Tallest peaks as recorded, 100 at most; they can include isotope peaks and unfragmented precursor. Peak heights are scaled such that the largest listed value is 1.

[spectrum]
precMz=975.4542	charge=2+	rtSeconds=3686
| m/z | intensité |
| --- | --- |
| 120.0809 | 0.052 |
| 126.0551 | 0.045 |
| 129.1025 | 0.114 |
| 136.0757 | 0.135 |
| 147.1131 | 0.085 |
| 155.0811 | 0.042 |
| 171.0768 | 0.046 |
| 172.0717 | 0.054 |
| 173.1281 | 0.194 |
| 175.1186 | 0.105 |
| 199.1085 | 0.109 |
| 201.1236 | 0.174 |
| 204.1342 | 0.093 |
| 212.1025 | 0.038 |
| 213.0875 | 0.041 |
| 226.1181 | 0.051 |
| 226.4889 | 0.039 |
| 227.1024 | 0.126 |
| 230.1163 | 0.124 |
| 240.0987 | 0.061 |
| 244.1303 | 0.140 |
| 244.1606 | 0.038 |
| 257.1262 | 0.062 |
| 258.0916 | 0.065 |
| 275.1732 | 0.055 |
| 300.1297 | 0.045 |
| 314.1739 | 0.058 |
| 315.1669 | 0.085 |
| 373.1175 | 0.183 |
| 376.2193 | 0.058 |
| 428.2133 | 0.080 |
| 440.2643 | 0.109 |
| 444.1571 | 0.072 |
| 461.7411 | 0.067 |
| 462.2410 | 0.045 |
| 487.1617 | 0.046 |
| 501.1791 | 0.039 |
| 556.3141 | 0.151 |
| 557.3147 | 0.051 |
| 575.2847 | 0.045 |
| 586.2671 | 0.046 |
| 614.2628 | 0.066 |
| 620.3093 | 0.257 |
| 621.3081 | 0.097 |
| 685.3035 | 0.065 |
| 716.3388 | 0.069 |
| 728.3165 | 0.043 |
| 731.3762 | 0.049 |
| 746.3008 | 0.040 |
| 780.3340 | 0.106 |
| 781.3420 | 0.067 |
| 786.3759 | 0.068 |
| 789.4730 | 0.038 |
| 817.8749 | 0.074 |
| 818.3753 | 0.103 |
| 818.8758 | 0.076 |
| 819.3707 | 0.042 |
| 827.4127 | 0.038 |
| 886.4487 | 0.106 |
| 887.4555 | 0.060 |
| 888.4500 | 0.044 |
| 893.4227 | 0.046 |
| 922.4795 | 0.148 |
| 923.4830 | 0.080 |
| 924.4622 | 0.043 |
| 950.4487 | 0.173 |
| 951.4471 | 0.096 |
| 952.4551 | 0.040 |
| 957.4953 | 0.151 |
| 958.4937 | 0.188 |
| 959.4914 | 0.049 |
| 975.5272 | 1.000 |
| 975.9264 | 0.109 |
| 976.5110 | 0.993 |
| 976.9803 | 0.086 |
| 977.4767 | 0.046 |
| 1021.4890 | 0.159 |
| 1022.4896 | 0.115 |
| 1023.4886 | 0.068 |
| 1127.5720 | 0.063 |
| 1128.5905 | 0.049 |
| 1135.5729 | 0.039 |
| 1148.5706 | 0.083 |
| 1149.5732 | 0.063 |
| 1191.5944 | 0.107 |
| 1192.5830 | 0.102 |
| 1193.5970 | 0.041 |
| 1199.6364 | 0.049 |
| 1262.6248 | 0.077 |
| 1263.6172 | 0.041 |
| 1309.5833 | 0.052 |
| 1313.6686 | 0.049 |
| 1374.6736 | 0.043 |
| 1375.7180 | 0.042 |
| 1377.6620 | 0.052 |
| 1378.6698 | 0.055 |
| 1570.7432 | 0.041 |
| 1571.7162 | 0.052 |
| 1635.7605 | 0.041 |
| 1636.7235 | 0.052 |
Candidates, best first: {"TVDPC[+57.0215]DAGLAGLC[+57.0215]PM[+15.9949]TAGK": "90%"}
Modifications: carbamidomethylation on C5, carbamidomethylation on C13 and oxidation on M15 | Calculated monoisotopic mass: 1948.8693 Da | Error: +12.6 ppm | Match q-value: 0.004 | Protein: Flavin carrier protein 3 (FLC3, A0ABP0D4R8) | Position in protein: 88-106 | Observed mass: 1948.894 Da | Order taken from the database: T1-V2, P4-C5, G8-L9, P14-M15
Peak labels:
  129.10 y1-H2O
  147.11 y1
  173.13 a2
  201.12 b2
  204.13 y2
  275.17 y3
  373.12 internal DPC[+57.0215]
  376.22 y4
  444.16 internal PC[+57.0215]DA
  501.18 internal PC[+57.0215]DAG
  556.31 y6-CH4SO
  557.31 y6-CH4SO isotope
  614.26 internal PC[+57.0215]DAGL
  620.31 y6
  621.31 y6 isotope
  716.34 y7-CH4SO
  780.33 y7
  781.34 y7 isotope
  817.87 y16²⁺
  818.38 y16²⁺ isotope
  818.88 y16²⁺ 2nd isotope
  819.37 y16²⁺ 3rd isotope
  886.45 y9-CH4SO
  887.46 y9-CH4SO isotope
  893.42 y8
  950.45 y9
  951.45 y9 isotope
  952.46 y9 2nd isotope
  1021.49 y10
  1022.49 y10 isotope
  1023.49 y10 2nd isotope
  1191.59 y12
  1262.62 y13
  1263.62 y13 isotope
  1377.66 y14
  1378.67 y14 isotope
  1570.74 y16-CH4SO

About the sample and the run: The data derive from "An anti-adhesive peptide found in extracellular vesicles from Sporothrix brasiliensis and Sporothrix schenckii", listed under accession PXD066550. Source organism: Sporothrix sp. Proteins were digested with trypsin. MS instrument: Orbitrap Exploris 480 | fragmentation: HCD.